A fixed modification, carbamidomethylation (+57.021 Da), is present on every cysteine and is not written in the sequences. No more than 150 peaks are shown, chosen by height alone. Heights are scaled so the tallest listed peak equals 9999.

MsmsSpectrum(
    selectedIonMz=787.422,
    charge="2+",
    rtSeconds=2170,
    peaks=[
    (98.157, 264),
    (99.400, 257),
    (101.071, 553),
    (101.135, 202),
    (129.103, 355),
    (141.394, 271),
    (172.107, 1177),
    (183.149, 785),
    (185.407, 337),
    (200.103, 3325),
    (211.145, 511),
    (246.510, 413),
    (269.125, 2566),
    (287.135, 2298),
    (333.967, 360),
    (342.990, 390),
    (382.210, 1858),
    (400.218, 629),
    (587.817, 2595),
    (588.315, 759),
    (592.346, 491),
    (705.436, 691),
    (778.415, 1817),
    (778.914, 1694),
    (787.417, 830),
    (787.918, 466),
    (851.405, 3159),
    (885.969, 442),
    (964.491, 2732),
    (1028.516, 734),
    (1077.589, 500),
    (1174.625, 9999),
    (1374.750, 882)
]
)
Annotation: 101.071 is a1; 129.103 is y1-H2O; 172.107 is a2; 183.149 is LP-CO internal; 200.103 is b2; 211.145 is LP internal; 269.125 is b3-H2O; 287.135 is b3; 382.210 is b4-H2O; 400.218 is b4; 587.817 is y10^2; 588.315 is y10^2 iso1; 592.346 is b6-H2O; 705.436 is b7-H2O; 778.415 is parent-H2O^2; 778.914 is parent-H2O^2 iso1; 851.405 is y7; 964.491 is y8; 1174.625 is y10; 1374.750 is y12
Peptide: QASLPLLSNTNCKK
Confidence in the match: 90%
Modifications: only the fixed ones
Formula: C66H116N20O22S
Monoisotopic mass: 1572.8294 Da
Backbone bonds with an ion: 5 of 13
Measured neutral mass: 1572.829 Da

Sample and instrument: Experimental condition: material: chymotrypsinogen protein. Digestion of the proteins employed trypsin. Ions fragmented via HCD.